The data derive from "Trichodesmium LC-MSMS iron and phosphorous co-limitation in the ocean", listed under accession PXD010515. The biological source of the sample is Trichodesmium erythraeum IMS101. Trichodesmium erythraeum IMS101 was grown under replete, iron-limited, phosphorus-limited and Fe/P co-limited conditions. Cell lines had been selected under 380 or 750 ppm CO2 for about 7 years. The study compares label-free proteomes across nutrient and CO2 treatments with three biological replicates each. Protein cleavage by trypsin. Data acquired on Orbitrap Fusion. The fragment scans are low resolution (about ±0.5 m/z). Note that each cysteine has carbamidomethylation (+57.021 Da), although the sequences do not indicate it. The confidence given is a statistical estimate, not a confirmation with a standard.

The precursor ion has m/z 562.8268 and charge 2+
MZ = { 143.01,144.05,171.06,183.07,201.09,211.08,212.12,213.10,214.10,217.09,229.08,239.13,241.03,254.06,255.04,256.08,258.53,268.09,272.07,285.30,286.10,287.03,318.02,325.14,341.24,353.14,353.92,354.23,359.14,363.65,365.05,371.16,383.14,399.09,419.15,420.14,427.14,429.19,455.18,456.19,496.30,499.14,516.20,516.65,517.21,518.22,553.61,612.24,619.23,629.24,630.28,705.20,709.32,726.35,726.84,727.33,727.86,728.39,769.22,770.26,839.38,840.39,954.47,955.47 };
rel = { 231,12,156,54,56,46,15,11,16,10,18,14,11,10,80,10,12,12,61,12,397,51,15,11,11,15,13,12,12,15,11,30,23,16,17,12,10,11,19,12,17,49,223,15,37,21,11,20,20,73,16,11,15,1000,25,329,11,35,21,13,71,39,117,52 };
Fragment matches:
- 272.07: y2 +PR
- 516.20: y4 +PF
- 629.24: y5 +L
- 726.35: y6 +P
- 839.38: y7 +L
- 954.47: y8 +D
- 171.06: b2 +GI
- 286.10: b3 +D
- 255.04: y2-NH3
- 499.14: y4-NH3
- 143.01: a2
- 371.16: a4
- 630.28: y5 isotope
- 840.39: y7 isotope
- 955.47: y8 isotope
Proposed sequence: GIDLPLPFPR
Certainty: 99%
Other contenders: none found
Molecular formula: C54H85N13O13
Theoretical neutral mass: 1123.6390 Da
Precursor mass error: +0.1 ppm
Matched intensity: 68%
Bonds covered: 6 of 9
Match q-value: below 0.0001
Taxon: Trichodesmium erythraeum
Observed mass: 1123.639 Da